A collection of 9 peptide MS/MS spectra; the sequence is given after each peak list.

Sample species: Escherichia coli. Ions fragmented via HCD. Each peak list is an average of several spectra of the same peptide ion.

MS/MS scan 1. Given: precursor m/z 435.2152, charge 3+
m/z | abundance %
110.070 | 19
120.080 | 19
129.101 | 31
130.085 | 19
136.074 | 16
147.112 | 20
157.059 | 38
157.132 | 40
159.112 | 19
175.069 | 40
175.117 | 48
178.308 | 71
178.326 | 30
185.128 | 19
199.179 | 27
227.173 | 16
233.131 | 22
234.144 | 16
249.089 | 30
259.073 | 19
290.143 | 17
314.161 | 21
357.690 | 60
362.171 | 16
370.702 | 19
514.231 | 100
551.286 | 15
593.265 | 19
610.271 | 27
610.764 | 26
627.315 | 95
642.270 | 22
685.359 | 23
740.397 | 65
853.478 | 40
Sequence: DSTM(ox)IIISHDR
Estimated confidence: 99%
Chemical formula: C53H90N16O20S; Monoisotopic mass: 1302.6238 Da; Bonds covered: 7 of 10; Source protein: Probable ATP-binding protein YbiT (ybiT, P0A9U3); Taxon: Escherichia coli
Fragment ions: {"H immonium": 110.070, "a2": 175.069, "y1": 175.117, "int. II-CO": 199.179, "int. II": 227.173, "int. TM(ox)": 249.089, "y2": 290.143, "y5^2": 314.161, "int. TM(ox)I": 362.171, "y6^2": 370.702, "y4": 514.231, "y9^2": 551.286, "y5": 627.315, "y6": 740.397, "y7": 853.478}

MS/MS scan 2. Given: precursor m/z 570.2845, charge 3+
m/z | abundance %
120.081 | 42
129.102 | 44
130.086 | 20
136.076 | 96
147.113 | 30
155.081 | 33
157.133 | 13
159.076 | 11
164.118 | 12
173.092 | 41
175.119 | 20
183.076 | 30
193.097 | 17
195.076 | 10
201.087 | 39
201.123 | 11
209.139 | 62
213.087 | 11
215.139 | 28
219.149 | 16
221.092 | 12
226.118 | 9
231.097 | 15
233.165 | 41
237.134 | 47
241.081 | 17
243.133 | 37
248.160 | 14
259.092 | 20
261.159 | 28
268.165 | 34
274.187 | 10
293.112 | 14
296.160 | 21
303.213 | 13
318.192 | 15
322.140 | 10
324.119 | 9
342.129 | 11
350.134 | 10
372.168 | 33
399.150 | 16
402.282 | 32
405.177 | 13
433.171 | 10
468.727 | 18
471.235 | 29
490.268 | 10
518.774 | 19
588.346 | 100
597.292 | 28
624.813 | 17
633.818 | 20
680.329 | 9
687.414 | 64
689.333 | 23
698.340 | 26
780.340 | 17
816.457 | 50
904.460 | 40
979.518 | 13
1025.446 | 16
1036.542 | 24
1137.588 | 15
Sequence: EAIEETGYEVGEVRK
Estimated confidence: 99%
Chemical formula: C73H117N19O28; Monoisotopic mass: 1707.8315 Da; Bonds covered: 12 of 14; Source protein: GDP-mannose pyrophosphatase (nudK, P37128); Taxon: Escherichia coli
Fragment ions: {"y1-H2O": 129.102, "y1-NH3": 130.086, "Y immonium": 136.076, "y1": 147.113, "int. TG": 159.076, "a2": 173.092, "b2-H2O": 183.076, "int. GY-CO": 193.097, "b2": 201.087, "int. ET-H2O": 213.087, "int. IE-CO": 215.139, "int. GY": 221.092, "int. ET": 231.097, "int. EE-H2O": 241.081, "int. IE": 243.133, "int. EE": 259.092, "int. YE": 293.112, "b3-H2O": 296.160, "y2": 303.213, "int. TGY": 322.140, "int. GYE": 350.134, "y3": 402.282, "y8^2": 490.268, "y9^2": 518.774, "y5": 588.346, "y11-H2O^2": 624.813, "y11^2": 633.818, "y6": 687.414, "y12-H2O^2": 689.333, "y12^2": 698.340, "y7": 816.457, "y8": 979.518, "y9": 1036.542, "y10": 1137.588}

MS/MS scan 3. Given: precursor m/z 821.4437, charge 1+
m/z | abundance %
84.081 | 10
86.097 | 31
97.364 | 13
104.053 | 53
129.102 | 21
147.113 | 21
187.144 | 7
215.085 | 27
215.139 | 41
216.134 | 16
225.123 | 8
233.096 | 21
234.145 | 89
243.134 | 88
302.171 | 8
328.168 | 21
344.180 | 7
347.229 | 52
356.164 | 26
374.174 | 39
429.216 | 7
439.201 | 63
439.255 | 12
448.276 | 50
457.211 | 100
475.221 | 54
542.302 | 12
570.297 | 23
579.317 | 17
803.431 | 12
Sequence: ELMTISK
Estimated confidence: 99%
Chemical formula: C35H64N8O12S; Monoisotopic mass: 820.4364 Da; Bonds covered: 5 of 6; Source protein: Dihydrolipoyllysine-residue acetyltransferase component of pyruvate dehydrogenase complex (aceF, P06959); Taxon: Escherichia coli
Fragment ions: {"K-NH3 immonium": 84.081, "L/I immonium": 86.097, "M immonium": 104.053, "y1-H2O": 129.102, "y1": 147.113, "int. MT-H2O": 215.085, "a2": 215.139, "y2-H2O": 216.134, "int. MT": 233.096, "y2": 234.145, "b2": 243.134, "int. TIS": 302.171, "y3": 347.229, "b3": 374.174, "y4": 448.276, "b4-H2O": 457.211, "b4": 475.221, "b5-H2O": 570.297, "y5": 579.317, "precursor-H2O": 803.431}

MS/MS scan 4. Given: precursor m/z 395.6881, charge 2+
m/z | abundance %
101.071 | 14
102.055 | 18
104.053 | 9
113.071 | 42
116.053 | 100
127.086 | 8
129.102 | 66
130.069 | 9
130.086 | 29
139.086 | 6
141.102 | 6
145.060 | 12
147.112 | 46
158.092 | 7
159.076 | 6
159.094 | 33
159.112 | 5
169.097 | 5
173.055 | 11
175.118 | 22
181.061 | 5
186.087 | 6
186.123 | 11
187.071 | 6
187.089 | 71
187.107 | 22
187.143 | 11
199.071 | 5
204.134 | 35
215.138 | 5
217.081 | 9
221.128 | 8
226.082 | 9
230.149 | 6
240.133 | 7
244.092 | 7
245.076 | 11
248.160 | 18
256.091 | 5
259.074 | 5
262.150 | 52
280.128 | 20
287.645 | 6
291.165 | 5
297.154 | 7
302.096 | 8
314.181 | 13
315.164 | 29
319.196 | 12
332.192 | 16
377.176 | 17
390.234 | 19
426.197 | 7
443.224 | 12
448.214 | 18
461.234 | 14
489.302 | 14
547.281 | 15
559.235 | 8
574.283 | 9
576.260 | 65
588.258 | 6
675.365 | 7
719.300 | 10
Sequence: ENVADSR
Estimated confidence: 99%
Chemical formula: C30H51N11O14; Monoisotopic mass: 789.3617 Da; Bonds covered: 5 of 6; Source protein: UDP-N-acetylglucosamine 2-epimerase (wecB, P27828); Taxon: Escherichia coli
Fragment ions: {"a1": 102.055, "y1-NH3": 158.092, "y1": 175.118, "b2-H2O": 226.082, "b2": 244.092, "y2": 262.150, "a3": 315.164, "y3": 377.176, "y4": 448.214, "y5": 547.281}

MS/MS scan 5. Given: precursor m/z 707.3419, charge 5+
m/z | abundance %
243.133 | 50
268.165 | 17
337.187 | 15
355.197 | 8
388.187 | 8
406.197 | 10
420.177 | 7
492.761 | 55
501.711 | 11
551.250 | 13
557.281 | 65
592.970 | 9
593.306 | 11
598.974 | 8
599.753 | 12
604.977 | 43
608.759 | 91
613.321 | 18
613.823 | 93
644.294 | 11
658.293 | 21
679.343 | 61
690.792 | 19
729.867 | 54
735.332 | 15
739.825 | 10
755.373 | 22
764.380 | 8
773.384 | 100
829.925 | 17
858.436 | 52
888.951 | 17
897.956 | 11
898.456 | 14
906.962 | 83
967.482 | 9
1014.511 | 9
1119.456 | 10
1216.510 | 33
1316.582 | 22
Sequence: EIYPN(deam)GTETHTYVDVPGLSTMLEGASRPGHFR
Estimated confidence: 90%
Chemical formula: C155H234N42O51S; Monoisotopic mass: 3531.6729 Da; Bonds covered: 12 of 31; Source protein: Pantothenate synthetase (panC, P31663); Taxon: Escherichia coli
Fragment ions: {"b2": 243.133, "int. PGL": 268.165, "int. PGLS": 355.197, "b3-H2O": 388.187, "b3": 406.197, "y9^2": 492.761, "y10^2": 557.281, "y17^3": 604.977, "y5": 613.321, "y11^2": 613.823, "y12^2": 679.343, "y13^2": 729.867, "y14-H2O^2": 764.380, "y14^2": 773.384, "y15^2": 829.925, "y16^2": 858.436, "y17-H2O^2": 897.956, "y17-NH3^2": 898.456, "y17^2": 906.962, "y9-NH3": 967.482}

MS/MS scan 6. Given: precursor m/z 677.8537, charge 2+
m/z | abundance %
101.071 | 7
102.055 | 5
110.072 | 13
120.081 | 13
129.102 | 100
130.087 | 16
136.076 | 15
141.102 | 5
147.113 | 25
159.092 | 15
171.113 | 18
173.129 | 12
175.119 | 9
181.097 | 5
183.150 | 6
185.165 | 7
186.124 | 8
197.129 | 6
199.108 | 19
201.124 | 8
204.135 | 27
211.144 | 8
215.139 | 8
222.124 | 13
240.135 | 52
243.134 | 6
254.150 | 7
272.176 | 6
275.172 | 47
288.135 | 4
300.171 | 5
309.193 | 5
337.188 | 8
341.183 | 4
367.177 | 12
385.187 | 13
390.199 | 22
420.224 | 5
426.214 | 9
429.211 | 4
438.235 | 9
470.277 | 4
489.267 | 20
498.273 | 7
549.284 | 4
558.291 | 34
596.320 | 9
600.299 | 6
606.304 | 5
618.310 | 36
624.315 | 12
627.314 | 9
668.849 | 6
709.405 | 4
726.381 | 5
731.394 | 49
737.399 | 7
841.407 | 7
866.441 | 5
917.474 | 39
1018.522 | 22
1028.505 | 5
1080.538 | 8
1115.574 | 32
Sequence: E(pyro)KPTWLEVDAGK
Estimated confidence: 99%
Chemical formula: C62H95N15O19; Monoisotopic mass: 1353.6929 Da; Bonds covered: 10 of 11; Source protein: Small ribosomal subunit protein uS4 (rpsD, P0A7V8); Taxon: Escherichia coli
Fragment ions: {"E immonium": 102.055, "y1-H2O": 129.102, "y1-NH3": 130.087, "y1": 147.113, "W immonium": 159.092, "int. PT-CO": 171.113, "int. PT-H2O": 181.097, "y2-H2O": 186.124, "int. PT": 199.108, "y2": 204.135, "int. LE-CO": 215.139, "b2-H2O": 222.124, "b2": 240.135, "int. LE": 243.134, "int. WL-CO": 272.176, "y3": 275.172, "int. TW": 288.135, "int. WL": 300.171, "a3": 309.193, "b3": 337.188, "int. PTW-H2O": 367.177, "int. PTW": 385.187, "y4": 390.199, "b4-H2O": 420.224, "int. WLE": 429.211, "b4": 438.235, "y5": 489.267, "int. PTWL": 498.273, "y10-H2O^2": 549.284, "y10^2": 558.291, "a5": 596.320, "y6-H2O": 600.299, "b5-H2O": 606.304, "y6": 618.310, "b5": 624.315, "int. PTWLE": 627.314, "precursor-H2O^2": 668.849, "a6": 709.405, "int. PTWLEV": 726.381, "y7": 731.394, "b6": 737.399, "b7": 866.441, "y8": 917.474, "y9": 1018.522, "b9": 1080.538, "y10": 1115.574}

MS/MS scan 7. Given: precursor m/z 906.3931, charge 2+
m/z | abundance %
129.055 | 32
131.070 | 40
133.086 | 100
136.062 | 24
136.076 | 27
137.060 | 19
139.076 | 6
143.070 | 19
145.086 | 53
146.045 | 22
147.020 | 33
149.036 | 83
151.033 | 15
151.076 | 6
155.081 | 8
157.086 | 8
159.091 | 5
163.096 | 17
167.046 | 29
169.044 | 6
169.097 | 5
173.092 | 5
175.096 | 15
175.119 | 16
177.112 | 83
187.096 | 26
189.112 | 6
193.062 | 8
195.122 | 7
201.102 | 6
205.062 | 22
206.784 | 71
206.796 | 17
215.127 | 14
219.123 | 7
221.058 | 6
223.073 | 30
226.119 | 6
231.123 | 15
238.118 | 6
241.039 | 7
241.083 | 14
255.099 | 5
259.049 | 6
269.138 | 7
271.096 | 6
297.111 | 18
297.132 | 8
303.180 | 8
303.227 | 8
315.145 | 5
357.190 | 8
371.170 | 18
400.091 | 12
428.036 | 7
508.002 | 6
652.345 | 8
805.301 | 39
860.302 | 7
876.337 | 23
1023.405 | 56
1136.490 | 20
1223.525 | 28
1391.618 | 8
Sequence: EAYGPASIFAGSY(ph)GWR
Estimated confidence: 90%
Chemical formula: C81H111N20O26P; Monoisotopic mass: 1810.7716 Da; Bonds covered: 7 of 15; Source protein: Biotin sulfoxide reductase (bisC, P20099); Taxon: Escherichia coli
Fragment ions: {"Y immonium": 136.076, "W immonium": 159.091, "a2": 173.092, "y1": 175.119, "y6": 805.301, "y7": 876.337, "y8": 1023.405, "y9": 1136.490, "y10": 1223.525, "y12": 1391.618}

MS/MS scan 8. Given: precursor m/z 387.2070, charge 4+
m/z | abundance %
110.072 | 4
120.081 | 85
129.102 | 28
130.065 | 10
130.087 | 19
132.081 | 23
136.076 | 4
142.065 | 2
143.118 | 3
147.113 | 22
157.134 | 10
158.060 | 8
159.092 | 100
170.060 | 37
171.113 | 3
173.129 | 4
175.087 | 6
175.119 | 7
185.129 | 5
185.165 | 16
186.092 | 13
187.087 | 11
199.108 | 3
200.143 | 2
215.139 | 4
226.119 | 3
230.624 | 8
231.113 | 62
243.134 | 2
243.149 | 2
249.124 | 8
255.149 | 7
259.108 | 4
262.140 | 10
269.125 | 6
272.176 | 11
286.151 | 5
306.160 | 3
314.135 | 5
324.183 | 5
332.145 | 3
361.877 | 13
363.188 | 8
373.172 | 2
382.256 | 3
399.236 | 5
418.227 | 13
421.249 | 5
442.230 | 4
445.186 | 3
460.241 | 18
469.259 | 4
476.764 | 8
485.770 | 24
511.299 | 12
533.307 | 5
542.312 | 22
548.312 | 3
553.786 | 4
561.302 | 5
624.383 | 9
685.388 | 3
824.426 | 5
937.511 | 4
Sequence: EFWIERPKPTDK
Estimated confidence: 99%
Chemical formula: C72H108N18O20; Monoisotopic mass: 1544.7987 Da; Bonds covered: 8 of 11; Source protein: Glucans biosynthesis protein G (mdoG, P33136); Taxon: Escherichia coli
Fragment ions: {"F immonium": 120.081, "y1-H2O": 129.102, "y1-NH3": 130.087, "y1": 147.113, "W immonium": 159.092, "int. PT-CO": 171.113, "int. PT": 199.108, "int. IE-CO": 215.139, "y4^2": 230.624, "int. IE": 243.134, "a2": 249.124, "b2-H2O": 259.108, "y2": 262.140, "int. ER": 286.151, "int. PTD": 314.135, "y8^3": 324.183, "y9^3": 361.877, "y3": 363.188, "int. RPK": 382.256, "int. IER": 399.236, "y7^2": 421.249, "y4-H2O": 442.230, "b3-H2O": 445.186, "y4": 460.241, "y8-H2O^2": 476.764, "y8^2": 485.770, "int. ERPK": 511.299, "y9-H2O^2": 533.307, "y9^2": 542.312, "y6": 685.388}

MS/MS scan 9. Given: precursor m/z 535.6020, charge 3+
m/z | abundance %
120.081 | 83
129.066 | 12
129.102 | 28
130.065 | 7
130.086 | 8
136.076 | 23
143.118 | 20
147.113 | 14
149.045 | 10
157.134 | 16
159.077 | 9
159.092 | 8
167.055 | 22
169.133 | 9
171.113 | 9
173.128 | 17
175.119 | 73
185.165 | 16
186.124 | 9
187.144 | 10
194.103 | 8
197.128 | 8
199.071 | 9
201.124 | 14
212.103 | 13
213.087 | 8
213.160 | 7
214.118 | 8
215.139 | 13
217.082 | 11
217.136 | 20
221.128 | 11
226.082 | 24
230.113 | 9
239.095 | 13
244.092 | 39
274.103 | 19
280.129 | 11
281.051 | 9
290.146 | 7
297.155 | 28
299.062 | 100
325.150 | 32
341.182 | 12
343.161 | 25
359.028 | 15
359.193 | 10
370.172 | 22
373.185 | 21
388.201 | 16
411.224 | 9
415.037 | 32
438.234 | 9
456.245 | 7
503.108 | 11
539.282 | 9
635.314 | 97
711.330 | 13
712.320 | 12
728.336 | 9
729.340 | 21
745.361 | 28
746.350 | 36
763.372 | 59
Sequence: ENVLTDGIQTFPDR
Estimated confidence: 99%
Chemical formula: C69H109N19O25; Monoisotopic mass: 1603.7842 Da; Bonds covered: 9 of 13; Source protein: Putative glucose-6-phosphate 1-epimerase (yeaD, P39173); Taxon: Escherichia coli
Fragment ions: {"F immonium": 120.081, "int. GI-CO": 143.118, "int. GI": 171.113, "y1": 175.119, "int. VL-CO": 185.165, "int. NV-CO": 186.124, "int. LT-CO": 187.144, "y3^2": 194.103, "int. LT-H2O": 197.128, "int. TD-H2O": 199.071, "int. QT-H2O": 212.103, "int. PD": 213.087, "int. VL": 213.160, "int. NV": 214.118, "int. LT": 215.139, "int. TD": 217.082, "b2-H2O": 226.082, "int. QT": 230.113, "b2": 244.092, "int. TDG": 274.103, "y2": 290.146, "b3-H2O": 325.150, "b3": 343.161, "y3-NH3": 370.172, "y6-H2O^2": 373.185, "b4-H2O": 438.234, "b4": 456.245, "b5-H2O": 539.282, "y5": 635.314, "b7-H2O": 711.330, "b7-NH3": 712.320, "b7": 729.340, "y6-H2O": 745.361, "y6-NH3": 746.350, "y6": 763.372}